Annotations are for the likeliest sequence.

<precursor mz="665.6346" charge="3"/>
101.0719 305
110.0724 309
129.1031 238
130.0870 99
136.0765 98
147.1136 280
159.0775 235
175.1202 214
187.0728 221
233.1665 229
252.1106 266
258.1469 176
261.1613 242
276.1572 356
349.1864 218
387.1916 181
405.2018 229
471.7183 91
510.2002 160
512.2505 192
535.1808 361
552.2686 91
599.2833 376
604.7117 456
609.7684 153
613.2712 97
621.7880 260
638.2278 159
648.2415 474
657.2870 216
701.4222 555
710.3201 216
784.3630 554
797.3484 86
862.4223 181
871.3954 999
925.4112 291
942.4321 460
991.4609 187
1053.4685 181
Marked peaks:
175.1202	y1 +R
349.1864	y3 +SS
512.2505	y4 +Y
599.2833	y5 +S
784.3630	y7 +GQ
871.3954	y8 +S
942.4321	y9 +A
471.7183	y9 2+
187.0728	b2 +GE
510.2002	b5 +DAH
710.3201	b7 +LS
797.3484	b8 +S
925.4112	b9 +Q
1053.4685	b10 +Q
159.0775	a2
101.0719	imm. Q
110.0724	imm. H
136.0765	imm. Y
Likeliest peptide: GEDAHLSSQQASGQSYSSR
How sure: near certain, 99%
Modified residues: none | Error: +4.7 ppm | Intensity explained: 49% | Backbone bonds with an ion: 12 of 18 | Protein match: Keratin, type I cytoskeletal 16 (KRT16, P08779) | Protein positions: 423-441 | Protein's organism: Homo sapiens | Measured neutral mass: 1993.882 Da | Residues whose order the peaks leave open: G1-E2, D3-H5, L6-S7, G13-Q14

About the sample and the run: Sample: Homo sapiens. Sample details: material: saliva; clinical group: healthy. The experiment used HCD for fragmentation.